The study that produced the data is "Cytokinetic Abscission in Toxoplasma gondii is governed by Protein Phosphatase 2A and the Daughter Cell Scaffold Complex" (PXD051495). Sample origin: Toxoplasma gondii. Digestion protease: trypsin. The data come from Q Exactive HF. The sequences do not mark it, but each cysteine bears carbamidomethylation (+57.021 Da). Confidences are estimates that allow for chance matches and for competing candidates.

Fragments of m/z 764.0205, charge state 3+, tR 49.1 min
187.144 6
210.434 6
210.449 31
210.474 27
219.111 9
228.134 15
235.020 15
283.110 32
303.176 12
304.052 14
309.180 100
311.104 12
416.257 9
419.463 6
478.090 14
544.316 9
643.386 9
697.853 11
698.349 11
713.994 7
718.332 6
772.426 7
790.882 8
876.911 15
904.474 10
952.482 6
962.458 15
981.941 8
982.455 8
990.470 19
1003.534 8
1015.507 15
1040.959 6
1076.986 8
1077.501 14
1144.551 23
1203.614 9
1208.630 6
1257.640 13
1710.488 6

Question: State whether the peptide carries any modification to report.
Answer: Yes. Modification(s): oxidation on M1.

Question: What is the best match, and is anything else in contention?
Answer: M(ox)YGGLGDGEHLENEEVQIAGR [99%]

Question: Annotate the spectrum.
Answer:
228.134  GGL internal
283.110  a2
303.176  y3
311.104  b2
416.257  y4
544.316  y5
643.386  y6
697.853  y12^2
698.349  y12^2 iso1
772.426  y7
790.882  y14^2
876.911  y16^2
990.470  y19^2
1015.507  y9
1144.551  y10
1257.640  y11